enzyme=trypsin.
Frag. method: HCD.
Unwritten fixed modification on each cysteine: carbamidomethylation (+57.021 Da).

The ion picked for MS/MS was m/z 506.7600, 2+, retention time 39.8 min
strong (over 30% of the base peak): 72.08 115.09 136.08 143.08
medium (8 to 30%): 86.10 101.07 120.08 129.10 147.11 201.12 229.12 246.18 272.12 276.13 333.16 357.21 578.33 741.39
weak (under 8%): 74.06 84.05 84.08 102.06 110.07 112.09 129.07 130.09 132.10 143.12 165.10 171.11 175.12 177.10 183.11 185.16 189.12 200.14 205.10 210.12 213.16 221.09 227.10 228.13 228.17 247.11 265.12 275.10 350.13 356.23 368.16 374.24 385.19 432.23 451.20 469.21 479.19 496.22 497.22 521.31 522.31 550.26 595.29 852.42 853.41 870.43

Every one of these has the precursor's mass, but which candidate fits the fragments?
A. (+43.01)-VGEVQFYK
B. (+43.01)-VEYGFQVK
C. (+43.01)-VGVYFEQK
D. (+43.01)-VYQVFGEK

Pick B, (+43.01)-VEYGFQVK. Counting the matched b and y ions gives 3 for A, 9 for B, 3 for C and 3 for D.

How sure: 99%
Ions assigned: 72.08 [imm. V]; 84.05 [imm. E-18]; 84.08 [imm. K-17]; 101.07 [imm. Q]; 102.06 [imm. E]; 115.09 [a(1)]; 120.08 [imm. F]; 129.10 [y(1)-18]; 130.09 [y(1)-17]; 136.08 [imm. Y]; 143.08 [b(1)]; 147.11 [y(1)]; 177.10 [internal GF-28]; 200.14 [internal QV-28]; 205.10 [internal GF]; 221.09 [internal YG]; 228.13 [internal QV]; 228.17 [y(2)-18]; 246.18 [y(2)]; 272.12 [b(2)]; 276.13 [internal FQ]; 333.16 [internal GFQ]; 350.13 [internal EYG]; 356.23 [y(3)-18]; 357.21 [y(3)-17]; 368.16 [internal YGF]; 374.24 [y(3)]; 496.22 [internal YGFQ]; 521.31 [y(4)]; 578.33 [y(5)]; 741.39 [y(6)]; 852.42 [y(7)-18]; 853.41 [y(7)-17]; 870.43 [y(7)]